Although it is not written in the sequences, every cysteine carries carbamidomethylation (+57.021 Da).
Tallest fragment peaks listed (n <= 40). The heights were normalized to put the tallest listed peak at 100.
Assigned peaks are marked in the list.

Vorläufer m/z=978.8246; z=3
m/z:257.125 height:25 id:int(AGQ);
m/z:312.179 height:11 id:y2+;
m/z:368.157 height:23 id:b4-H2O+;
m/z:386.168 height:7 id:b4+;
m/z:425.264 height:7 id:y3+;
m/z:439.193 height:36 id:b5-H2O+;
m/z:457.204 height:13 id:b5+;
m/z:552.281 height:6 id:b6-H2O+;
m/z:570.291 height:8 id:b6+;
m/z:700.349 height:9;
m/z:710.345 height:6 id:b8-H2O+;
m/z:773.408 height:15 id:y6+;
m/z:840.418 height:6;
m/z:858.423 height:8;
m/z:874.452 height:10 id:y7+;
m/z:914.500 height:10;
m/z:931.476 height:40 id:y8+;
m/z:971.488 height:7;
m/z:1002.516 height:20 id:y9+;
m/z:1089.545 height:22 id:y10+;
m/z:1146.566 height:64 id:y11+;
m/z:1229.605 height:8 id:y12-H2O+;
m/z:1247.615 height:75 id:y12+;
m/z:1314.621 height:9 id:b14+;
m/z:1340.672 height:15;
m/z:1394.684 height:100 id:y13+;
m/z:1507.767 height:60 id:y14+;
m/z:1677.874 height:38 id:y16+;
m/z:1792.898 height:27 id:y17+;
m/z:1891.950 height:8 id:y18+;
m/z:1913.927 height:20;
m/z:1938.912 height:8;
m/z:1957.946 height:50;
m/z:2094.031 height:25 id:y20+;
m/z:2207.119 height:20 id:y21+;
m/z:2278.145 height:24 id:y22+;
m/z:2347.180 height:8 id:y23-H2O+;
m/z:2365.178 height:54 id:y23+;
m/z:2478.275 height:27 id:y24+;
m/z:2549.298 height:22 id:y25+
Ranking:
  EAGQALSALSDVDGLLFTGSAGTGYQLHR (prob. 0.99)
Calculated monoisotopic mass: 2933.4519 Da
Matched intensity: 86%
Bonds covered: 21 of 28
Protein's organism: Enterobacter cloacae

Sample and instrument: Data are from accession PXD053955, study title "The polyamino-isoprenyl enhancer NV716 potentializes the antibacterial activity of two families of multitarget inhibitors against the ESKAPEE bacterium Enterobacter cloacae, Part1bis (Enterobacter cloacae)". Sample: Enterobacter cloacae. Conditions of this sample: strain: ATCC 23355; material: cell lysate; extract: streptavidin enrichment of click-labelled proteins. For digestion, trypsin was used. Spectra from Q Exactive Plus. Peaks come from MaxQuant's processed lists, in which most multiply charged fragments are given as 1+.